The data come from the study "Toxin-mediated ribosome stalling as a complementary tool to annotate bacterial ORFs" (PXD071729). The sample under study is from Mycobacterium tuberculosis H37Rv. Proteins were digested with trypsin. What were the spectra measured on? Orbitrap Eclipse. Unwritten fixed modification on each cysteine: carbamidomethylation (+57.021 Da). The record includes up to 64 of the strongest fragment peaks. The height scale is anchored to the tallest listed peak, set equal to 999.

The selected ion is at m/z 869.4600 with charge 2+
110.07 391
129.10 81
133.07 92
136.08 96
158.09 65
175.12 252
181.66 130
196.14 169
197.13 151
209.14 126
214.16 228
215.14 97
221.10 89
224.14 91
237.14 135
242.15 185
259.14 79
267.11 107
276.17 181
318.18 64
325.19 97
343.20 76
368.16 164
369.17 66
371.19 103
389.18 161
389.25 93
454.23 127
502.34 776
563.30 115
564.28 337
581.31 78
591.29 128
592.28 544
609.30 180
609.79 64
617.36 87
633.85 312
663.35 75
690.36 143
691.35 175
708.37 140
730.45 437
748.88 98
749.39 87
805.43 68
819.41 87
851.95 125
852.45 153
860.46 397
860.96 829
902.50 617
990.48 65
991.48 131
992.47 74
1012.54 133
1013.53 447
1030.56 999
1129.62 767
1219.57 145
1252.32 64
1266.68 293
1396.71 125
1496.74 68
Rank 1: QLTEHVQGDIDLITR 0.99
Modified residues: none; Theoretical neutral mass: 1736.9057 Da; Explained intensity: 80%; Backbone bonds with an ion: 13 of 14; Observed mass: 1736.905 Da; Order taken from the database: G8-D9
Ions assigned: 110.07: Imm-H, 158.09: y1-NH3, 175.12: y1, 197.13: internal LT-H2O, 209.14: internal HV-CO, 214.16: a2, 215.14: internal LT, 224.14: b2-H2O, 237.14: internal HV, 242.15: b2, 259.14: y2-NH3, 267.11: internal EH, 276.17: y2, 325.19: b3-H2O, 343.20: b3, 368.16: internal TEH, 389.25: y3, 454.23: b4-H2O, 502.34: y4, 581.31: a5, 591.29: b5-H2O, 592.28: b5-NH3, 609.30: b5, 609.79: b11-H2O²⁺, 617.36: y5, 633.85: y11²⁺, 690.36: b6-H2O, 691.35: b6-NH3, 708.37: b6, 730.45: y6, 805.43: y14²⁺, 819.41: b7-NH3, 860.46: precursor-H2O²⁺, 860.96: precursor-NH3²⁺, 902.50: y8, 1012.54: y9-H2O, 1013.53: y9-NH3, 1030.56: y9, 1129.62: y10, 1219.57: b11-NH3, 1266.68: y11